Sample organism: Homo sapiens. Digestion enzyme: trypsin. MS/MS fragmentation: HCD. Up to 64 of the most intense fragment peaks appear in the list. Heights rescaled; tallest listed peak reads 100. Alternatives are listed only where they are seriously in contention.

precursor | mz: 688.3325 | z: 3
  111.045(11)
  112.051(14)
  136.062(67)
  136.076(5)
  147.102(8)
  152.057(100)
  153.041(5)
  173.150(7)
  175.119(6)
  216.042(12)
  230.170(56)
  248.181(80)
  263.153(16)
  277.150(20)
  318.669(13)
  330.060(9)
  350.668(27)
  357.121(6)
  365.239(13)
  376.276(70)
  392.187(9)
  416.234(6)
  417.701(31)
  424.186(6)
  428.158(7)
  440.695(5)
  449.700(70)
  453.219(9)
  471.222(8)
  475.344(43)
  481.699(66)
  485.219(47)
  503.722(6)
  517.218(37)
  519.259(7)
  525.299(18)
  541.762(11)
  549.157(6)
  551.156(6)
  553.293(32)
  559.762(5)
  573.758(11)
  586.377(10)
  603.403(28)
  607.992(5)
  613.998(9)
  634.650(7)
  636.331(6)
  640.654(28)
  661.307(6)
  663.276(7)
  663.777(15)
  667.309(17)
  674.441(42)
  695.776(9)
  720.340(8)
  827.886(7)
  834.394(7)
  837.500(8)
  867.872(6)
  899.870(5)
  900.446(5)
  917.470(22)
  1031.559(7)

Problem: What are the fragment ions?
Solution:
y1	376.276
y2	475.344
y3	603.403
y4	674.441
y5	917.470
b2	416.234
b3	553.293
b3^2	277.150
b4^2	350.668
b5^2	424.186
b6^2	481.699
b7^2	517.218
b8^2	573.758
y3-17	586.377
y5-17	900.446
b4-64	636.331
a3	525.299
int ALY[Phospho]	428.158
Imm-Y	136.076
Imm-Y(ph)	216.042
intact tag	230.170

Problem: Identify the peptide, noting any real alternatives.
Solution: [TMT6plex]-EGHM[Oxidation]M[Oxidation]DALY[Phospho]AQVK[TMT6plex]
Chance of being right: 99%
Next best: n/a

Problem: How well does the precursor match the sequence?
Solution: The mass error is +4.2 ppm, as the calculated m/z is 688.3296.

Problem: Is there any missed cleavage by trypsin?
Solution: No.

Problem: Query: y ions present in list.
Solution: y1, y2, y3, y4 and y5.